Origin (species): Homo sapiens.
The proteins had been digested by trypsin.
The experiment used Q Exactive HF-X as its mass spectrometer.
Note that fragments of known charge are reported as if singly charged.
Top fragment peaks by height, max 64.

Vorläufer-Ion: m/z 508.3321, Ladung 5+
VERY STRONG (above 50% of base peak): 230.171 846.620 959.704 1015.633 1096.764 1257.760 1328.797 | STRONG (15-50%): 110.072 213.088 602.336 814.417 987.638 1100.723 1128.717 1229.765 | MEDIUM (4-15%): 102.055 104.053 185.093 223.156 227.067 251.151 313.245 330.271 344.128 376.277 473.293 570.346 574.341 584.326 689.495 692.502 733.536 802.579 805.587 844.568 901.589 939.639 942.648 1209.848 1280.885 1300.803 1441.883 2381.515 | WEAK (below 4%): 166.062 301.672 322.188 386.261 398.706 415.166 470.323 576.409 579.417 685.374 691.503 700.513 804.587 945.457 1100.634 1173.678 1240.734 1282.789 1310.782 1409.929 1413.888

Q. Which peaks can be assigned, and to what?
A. y1 +K(tmt) at 376.28 | y2 +K(tmt) at 733.54 | y3 +I at 846.62 | y4 +I at 959.70 | y5 +H at 1096.76 | y6 +I at 1209.85 | y7 +A at 1280.89 | y8 +E at 1409.93 | b2 +(tmt)-LK(tmt) at 700.51 | b4 +GS at 844.57 | b5 +G at 901.59 | b6 +N at 1015.63 | b7 +L at 1128.72 | b8 +E at 1257.76 | b9 +A at 1328.80 | b10 +I at 1441.88 | b8-NH3 at 1240.73 | b9-H2O at 1310.78 | a6 at 987.64 | a7 at 1100.72 | a8 at 1229.77 | a9 at 1300.80 | a10 at 1413.89 | int(IH-CO) at 223.16 | int(IH) at 251.15 | int(AIH) at 322.19 | E immonium at 102.06 | H immonium at 110.07 | tag ion at 230.17

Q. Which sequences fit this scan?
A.
* (tmt)-LK(tmt)GSGNLEAIHIIK(tmt)K(tmt) 99%